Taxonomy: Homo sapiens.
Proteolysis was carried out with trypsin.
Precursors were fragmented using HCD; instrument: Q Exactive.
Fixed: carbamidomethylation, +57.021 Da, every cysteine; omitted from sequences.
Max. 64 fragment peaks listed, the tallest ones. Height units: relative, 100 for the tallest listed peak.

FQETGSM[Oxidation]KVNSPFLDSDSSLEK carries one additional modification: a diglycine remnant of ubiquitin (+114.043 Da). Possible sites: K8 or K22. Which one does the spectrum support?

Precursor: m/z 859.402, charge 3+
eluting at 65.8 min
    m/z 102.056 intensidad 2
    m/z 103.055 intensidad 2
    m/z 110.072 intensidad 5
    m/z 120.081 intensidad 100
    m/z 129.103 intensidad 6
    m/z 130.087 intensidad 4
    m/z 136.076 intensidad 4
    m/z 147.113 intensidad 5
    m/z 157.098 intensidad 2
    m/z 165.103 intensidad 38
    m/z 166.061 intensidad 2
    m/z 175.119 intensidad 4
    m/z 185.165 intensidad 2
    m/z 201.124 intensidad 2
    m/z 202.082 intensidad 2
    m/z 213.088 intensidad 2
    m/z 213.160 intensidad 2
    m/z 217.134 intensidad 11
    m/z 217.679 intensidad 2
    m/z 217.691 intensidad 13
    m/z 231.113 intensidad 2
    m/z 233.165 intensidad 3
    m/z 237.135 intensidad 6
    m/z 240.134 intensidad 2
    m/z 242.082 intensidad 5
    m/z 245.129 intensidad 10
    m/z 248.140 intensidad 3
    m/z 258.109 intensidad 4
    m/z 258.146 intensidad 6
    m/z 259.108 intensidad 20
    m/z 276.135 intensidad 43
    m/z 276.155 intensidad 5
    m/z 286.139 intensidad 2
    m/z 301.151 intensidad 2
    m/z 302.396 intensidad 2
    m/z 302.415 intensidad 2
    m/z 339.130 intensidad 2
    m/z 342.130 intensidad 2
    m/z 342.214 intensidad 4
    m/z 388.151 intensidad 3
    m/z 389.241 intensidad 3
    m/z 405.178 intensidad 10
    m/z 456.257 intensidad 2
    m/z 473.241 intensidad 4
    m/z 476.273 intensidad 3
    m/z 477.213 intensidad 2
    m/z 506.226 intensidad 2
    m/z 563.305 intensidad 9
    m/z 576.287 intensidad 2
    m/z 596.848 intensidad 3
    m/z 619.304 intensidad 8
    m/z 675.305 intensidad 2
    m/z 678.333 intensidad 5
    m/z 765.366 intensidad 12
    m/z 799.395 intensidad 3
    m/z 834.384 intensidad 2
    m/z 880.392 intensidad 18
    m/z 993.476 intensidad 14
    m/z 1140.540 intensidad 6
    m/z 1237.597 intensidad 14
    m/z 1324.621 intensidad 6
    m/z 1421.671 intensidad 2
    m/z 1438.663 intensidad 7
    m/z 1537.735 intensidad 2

Modified at K8: FQETGSM[Oxidation]K[GG]VNSPFLDSDSSLEK. Placement on K8 fits y8 at 880.392, y9 at 993.476 and y11 at 1237.597; placement on K22 does not.

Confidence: confident, 99%
Interpreted peaks: immonium E at 102.06, immonium F at 120.08, y1-H2O at 129.10, y1-NH3 at 130.09, y1 at 147.11, int SL at 201.12, int NS at 202.08, int PF-CO at 217.13, int PF at 245.13, a2 at 248.14, int QE at 258.11, y2-H2O at 258.15, b2-NH3 at 259.11, b2 at 276.14, y2 at 276.16, int VNS at 301.15, int K[GG]V at 342.21, b3-NH3 at 388.15, y3 at 389.24, b3 at 405.18, int K[GG]VN at 456.26, int PFLD at 473.24, y4 at 476.27, int SM[Oxidation]K[GG] at 477.21, b4 at 506.23, y5 at 563.31, y11 2+ at 619.30, int PFLDSD at 675.31, y6 at 678.33, y7 at 765.37, y8 at 880.39, y9 at 993.48, y10 at 1140.54, y11 at 1237.60, y12 at 1324.62, y13 at 1438.66, y14 at 1537.74